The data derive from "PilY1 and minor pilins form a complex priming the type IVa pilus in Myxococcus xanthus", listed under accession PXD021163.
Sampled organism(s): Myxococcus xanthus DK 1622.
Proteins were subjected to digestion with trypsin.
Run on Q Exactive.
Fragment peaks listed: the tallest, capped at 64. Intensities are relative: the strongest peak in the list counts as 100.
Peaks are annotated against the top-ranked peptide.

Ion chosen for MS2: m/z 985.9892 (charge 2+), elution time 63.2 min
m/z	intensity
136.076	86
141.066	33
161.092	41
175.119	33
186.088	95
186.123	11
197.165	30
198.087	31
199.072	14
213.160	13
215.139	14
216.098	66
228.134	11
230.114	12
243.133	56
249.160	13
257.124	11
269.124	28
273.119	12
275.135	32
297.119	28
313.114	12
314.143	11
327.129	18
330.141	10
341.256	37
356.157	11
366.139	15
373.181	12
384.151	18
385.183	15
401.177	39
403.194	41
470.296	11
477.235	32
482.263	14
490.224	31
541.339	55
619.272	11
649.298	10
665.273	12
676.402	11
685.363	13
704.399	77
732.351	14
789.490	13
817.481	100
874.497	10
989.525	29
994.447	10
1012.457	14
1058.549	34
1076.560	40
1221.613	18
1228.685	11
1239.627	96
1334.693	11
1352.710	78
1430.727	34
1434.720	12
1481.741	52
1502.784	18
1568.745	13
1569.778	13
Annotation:
  161.092 y2
  275.135 y4
  403.194 y5
  490.224 y6
  619.272 y7
  732.351 y8
  341.256 b3
  470.296 b4
  541.339 b5
  704.399 b6
  817.481 b7
  874.497 b8
  989.525 b9
  1076.560 b10
  1239.627 b11
  1352.710 b12
  1481.741 b13
  257.124 y4-H2O
  1058.549 b10-H2O
  1221.613 b11-H2O
  1334.693 b12-H2O
  676.402 a6
  789.490 a7
  186.088 internal QG
  198.087 internal SQ-H2O
  213.160 internal VI
  215.139 internal IE-CO
  216.098 internal SQ
  243.133 internal IE
  273.119 internal SQG
  314.143 internal QGGA
  330.141 internal SQGG
  477.235 internal IEAY
  136.076 Imm-Y
Assignment: KVIEAYLGDSYLESQGGAA
Match probability: 0.99
Chemical formula: C87H135N21O31
Theoretical neutral mass: 1969.9633 Da
Error: +0.3 ppm
Explained intensity: 71%
Backbone bonds with an ion: 14 of 18
From protein: Branched chain amino acid ABC transporter, ATP-binding protein (livG, Q1CXU4)
Residues the ladder does not order: K1-I3